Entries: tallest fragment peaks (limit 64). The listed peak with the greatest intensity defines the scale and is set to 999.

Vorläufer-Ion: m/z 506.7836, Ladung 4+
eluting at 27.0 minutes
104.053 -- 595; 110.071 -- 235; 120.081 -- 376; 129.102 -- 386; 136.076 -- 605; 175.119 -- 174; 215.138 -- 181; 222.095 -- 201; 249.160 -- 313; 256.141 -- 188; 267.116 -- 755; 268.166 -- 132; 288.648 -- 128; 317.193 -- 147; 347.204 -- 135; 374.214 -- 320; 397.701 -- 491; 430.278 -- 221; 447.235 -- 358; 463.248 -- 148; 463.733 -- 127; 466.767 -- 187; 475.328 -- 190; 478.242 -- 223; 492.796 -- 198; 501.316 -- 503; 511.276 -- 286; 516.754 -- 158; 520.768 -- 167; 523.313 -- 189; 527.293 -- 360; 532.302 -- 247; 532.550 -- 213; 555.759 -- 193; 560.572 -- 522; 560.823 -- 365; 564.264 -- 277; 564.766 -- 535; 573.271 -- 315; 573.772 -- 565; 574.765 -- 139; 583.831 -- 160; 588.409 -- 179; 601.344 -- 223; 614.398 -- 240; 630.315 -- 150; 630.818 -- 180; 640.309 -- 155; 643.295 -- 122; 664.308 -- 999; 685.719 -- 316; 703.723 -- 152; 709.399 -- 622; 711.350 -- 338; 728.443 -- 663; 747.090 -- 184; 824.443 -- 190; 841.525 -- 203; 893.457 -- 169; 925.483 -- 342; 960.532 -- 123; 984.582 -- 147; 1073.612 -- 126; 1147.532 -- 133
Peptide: HTSHLFAVFPGNQISKLK
Posterior probability: 90%
PTMs: none
Molecular formula: C94H146N26O24
Intensity explained: 17%
Cleavages seen: 6 of 17
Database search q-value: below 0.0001
From protein: Glycosyl hydrolase (Amuc_1120, B2UR61)
Measured neutral mass: 2023.105 Da
Explained peaks: y4 = 475.33; y5 = 588.41; y9 = 984.58; y9++ = 492.80; b5++ = 288.65; b7++ = 397.70; b8 = 893.46; b8++ = 447.24; b9++ = 520.77; y1-H2O = 129.10; imm. H = 110.07; imm. F = 120.08
Probable co-eluting peptide: ATINLALAAR (2+, m/z 507.31): y1 = 175.12; y3 = 317.19; y4 = 430.28; y5 = 501.32; y6 = 614.40; y7 = 728.44; y8 = 841.53

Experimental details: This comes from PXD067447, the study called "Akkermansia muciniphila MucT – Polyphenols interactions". The specimen is from Akkermansia muciniphila ATCC BAA-835. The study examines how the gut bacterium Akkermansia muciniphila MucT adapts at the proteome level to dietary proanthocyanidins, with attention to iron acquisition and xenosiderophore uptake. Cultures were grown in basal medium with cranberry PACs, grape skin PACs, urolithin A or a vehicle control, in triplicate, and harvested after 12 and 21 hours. Conditions of this sample: strain: MucT (ATCC BAA-835); material: cells; medium: basal medium; treatment: vehicle control; time: 12 h. Cleavage enzyme: trypsin. Spectra were acquired by HCD fragmentation; the instrument was Orbitrap Exploris 480.